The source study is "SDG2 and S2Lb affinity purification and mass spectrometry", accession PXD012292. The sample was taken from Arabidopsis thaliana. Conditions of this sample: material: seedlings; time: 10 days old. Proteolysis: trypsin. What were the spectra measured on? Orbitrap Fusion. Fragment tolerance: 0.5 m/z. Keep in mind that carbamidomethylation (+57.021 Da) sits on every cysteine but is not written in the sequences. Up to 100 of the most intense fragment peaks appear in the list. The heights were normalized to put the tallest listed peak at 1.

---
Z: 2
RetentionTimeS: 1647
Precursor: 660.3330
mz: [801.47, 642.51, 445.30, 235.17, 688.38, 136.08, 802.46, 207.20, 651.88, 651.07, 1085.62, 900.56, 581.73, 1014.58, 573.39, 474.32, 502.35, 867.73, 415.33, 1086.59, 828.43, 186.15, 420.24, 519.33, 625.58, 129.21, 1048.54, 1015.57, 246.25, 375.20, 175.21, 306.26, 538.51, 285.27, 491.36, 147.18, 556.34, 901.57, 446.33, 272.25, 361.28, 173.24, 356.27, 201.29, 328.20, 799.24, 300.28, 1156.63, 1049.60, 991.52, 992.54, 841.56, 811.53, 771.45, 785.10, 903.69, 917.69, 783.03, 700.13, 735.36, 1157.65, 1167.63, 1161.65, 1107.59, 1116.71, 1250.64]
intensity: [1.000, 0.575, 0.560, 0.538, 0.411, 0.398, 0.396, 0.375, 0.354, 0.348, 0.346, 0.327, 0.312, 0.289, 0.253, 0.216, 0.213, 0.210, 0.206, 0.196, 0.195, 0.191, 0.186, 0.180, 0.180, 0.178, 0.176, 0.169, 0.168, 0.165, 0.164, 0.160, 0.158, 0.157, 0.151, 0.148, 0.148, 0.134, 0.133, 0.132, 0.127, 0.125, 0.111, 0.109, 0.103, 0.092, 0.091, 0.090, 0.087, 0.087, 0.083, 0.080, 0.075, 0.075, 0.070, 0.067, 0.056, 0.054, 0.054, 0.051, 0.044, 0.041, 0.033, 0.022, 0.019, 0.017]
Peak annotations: y1 +K 147.18, y5 445.30, y6 +Q 573.39, y7 +D 688.38, y8 +I 801.47, y9 +V 900.56, y10 +N 1014.58, y11 +A 1085.62, y12 +A 1156.63, b2 +YA 235.17, b3 +A 306.26, b4 +N 420.24, b5 +V 519.33, b11 1086.59, y1-H2O 129.21, y6-NH3 556.34, b5-NH3 502.35, a2 207.20, a5 491.36, parent-H2O²⁺ 651.07, y5 M+1 446.33, y8 M+1 802.46, y9 M+1 901.57, y10 M+1 1015.57, y12 M+1 1157.65
Peptide matches:
#1 YAANVIDQPGGSK: firm
Chemical formula: C57H90N16O20 | Calculated monoisotopic mass: 1318.6517 Da | Mass error: -0.2 ppm | Matched intensity: 55% | Bonds covered: 10 of 12 | Residues the ladder does not order: P9-G11